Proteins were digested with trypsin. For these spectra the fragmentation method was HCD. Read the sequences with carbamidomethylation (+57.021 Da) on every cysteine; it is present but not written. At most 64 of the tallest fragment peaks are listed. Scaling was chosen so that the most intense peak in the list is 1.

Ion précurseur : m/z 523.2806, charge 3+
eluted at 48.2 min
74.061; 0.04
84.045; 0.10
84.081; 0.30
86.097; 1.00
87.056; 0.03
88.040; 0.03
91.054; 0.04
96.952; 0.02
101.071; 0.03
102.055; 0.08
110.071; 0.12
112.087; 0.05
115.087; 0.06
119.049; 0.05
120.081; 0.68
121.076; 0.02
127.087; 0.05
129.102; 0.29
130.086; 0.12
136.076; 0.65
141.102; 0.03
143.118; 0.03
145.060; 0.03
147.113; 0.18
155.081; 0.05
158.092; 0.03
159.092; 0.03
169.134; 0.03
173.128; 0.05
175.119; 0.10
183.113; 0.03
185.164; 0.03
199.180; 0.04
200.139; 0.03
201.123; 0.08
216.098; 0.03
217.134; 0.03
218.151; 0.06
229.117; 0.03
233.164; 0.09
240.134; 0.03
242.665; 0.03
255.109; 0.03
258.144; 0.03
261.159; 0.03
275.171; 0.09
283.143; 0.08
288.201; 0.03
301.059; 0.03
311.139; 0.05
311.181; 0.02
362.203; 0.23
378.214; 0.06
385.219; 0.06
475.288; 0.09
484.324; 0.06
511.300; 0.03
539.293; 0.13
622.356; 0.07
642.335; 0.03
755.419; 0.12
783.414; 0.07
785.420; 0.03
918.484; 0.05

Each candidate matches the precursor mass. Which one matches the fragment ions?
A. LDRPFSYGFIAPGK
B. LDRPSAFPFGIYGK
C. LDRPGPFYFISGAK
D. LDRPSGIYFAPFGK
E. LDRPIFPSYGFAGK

C; LDRPGPFYFISGAK.

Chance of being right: 99%
What each peak is:
86.10	imm. L/I
120.08	imm. F
136.08	imm. Y
84.08	imm. K-17
129.10	y1-18
362.20	y4
147.11	y1
539.29	b5
755.42	a7
130.09	y1-17
275.17	y3
475.29	y5
233.16	int(FI-28)
201.12	a2
283.14	int(FY-28)
622.36	y6
783.41	b7
218.15	y2
385.22	b3
311.14	int(FY)
155.08	int(PG)
127.09	int(PG-28)
112.09	imm. R-17
74.06	y1^2
200.14	y2-18
88.04	imm. D
145.06	int(SG)
785.42	y7
511.30	a5
261.16	int(FI)
216.10	int(SGA)
258.14	y3-17
229.12	b2
311.18	int(RPG)